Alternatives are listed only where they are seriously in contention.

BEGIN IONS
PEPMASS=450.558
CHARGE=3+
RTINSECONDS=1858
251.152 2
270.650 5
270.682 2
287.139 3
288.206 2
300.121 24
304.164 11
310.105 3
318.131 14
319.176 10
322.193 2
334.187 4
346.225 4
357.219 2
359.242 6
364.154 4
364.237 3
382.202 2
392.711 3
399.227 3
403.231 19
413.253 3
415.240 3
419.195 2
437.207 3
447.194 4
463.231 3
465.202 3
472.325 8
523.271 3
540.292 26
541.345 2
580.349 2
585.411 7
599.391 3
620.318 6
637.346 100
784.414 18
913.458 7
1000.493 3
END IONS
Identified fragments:
ion	m/z
y_2	304.164
y_3	403.231
y_4	540.292
y_4^2	270.650
y_5	637.346
y_5^2	319.176
y_6	784.414
y_6^2	392.711
y_7	913.458
y_8	1000.493
b_4	437.207
y_2-NH3	287.139
y_4-NH3	523.271
y_5-NH3	620.318
b_4-H2O	419.195
internal TSE-H2O	300.121
internal TSE	318.131
internal PHV	334.187
internal SEF	364.154
internal PHVE	463.231
internal FTSE	465.202
Top hit: TFTSEFPHVER, 0.99
Chemical formula: C61H88N16O19; Monoisotopic mass: 1348.6412 Da; Bond coverage: 7 of 10; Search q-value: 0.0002; Protein's organism: Hordeum vulgare; Measured neutral mass: 1348.652 Da; Order not fixed by the main ion series: T1-T3, E10-R11

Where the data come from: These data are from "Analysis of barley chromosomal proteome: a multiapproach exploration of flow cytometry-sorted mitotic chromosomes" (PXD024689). The analysed material came from Hordeum vulgare. Sample conditions: strain: Morex. The digesting enzyme was trypsin. The instrument was maXis.